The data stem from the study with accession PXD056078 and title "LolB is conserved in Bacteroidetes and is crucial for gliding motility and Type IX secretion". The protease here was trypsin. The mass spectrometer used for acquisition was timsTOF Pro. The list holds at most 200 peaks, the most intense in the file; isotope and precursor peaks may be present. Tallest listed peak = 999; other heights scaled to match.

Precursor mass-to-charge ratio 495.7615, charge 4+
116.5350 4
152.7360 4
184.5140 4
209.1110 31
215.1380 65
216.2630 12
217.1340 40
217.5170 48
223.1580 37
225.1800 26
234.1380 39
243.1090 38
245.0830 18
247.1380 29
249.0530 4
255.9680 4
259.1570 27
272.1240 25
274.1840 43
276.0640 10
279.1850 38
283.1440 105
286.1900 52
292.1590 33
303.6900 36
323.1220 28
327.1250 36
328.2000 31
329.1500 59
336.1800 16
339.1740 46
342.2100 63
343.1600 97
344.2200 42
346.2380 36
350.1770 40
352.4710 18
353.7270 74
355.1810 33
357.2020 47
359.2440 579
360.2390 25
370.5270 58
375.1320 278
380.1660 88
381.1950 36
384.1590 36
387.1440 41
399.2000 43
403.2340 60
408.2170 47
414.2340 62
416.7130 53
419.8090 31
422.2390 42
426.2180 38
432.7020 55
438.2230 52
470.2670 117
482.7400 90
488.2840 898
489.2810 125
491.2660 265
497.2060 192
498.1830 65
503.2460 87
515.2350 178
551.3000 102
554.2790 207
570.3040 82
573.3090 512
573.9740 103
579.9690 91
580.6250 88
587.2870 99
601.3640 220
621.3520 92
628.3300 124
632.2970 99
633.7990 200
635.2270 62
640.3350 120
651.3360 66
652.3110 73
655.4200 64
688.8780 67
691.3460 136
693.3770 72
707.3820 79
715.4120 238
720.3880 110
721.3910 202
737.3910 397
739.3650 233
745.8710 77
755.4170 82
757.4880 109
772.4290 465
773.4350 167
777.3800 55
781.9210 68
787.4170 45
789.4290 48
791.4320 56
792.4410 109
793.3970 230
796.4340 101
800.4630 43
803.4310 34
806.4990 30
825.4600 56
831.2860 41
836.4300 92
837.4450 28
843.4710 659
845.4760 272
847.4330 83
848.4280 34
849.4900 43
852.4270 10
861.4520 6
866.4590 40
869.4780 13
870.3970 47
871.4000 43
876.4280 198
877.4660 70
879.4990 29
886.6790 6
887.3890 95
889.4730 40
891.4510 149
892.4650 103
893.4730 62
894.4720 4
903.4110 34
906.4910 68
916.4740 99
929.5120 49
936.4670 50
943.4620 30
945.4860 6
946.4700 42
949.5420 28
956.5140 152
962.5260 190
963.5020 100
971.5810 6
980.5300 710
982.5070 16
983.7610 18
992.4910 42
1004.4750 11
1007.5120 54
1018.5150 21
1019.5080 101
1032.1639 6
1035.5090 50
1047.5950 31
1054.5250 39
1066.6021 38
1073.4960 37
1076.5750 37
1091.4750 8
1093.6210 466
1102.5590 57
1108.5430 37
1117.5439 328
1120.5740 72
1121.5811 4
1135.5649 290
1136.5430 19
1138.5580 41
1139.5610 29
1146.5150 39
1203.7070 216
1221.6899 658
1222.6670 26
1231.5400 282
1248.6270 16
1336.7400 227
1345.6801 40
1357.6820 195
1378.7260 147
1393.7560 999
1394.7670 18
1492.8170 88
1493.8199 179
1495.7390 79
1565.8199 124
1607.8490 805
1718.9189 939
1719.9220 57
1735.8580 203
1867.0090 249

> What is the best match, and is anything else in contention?
1. LMQDVGDKLHAGNIELAR: 99%

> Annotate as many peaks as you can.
[(1393.7560, "y13"), (488.2840, "y4"), (1607.8490, "y15"), (980.5300, "y9"), (843.4710, "y8"), (1221.6899, "y11"), (359.2440, "y3"), (1093.6210, "y10"), (772.4290, "y7"), (375.1320, "internal MQD"), (491.2660, "parent-H2O(4+)"), (715.4120, "y6"), (1336.7400, "y12"), (601.3640, "y5"), (1203.7070, "y11-H2O"), (962.5260, "y9-H2O"), (773.4350, "y7+i"), (470.2670, "y4-H2O"), (963.5020, "y9-NH3"), (587.2870, "b5"), (343.1600, "internal QDV"), (1492.8170, "y14"), (380.1660, "internal HAGN"), (755.4170, "y7-NH3"), (688.8780, "y13-NH3(2+)"), (342.2100, "y3-NH3"), (414.2340, "internal GDKL"), (825.4600, "y8-H2O"), (870.3970, "b8-NH3"), (871.4000, "b8-NH3+i"), (422.2390, "y8(2+)"), (217.1340, "a2"), (243.1090, "internal AGN"), (1076.5750, "y10-NH3"), (355.1810, "b3-H2O"), (272.1240, "internal DVG"), (1394.7670, "y13+i"), (1248.6270, "b12-NH3"), (982.5070, "b9-H2O")]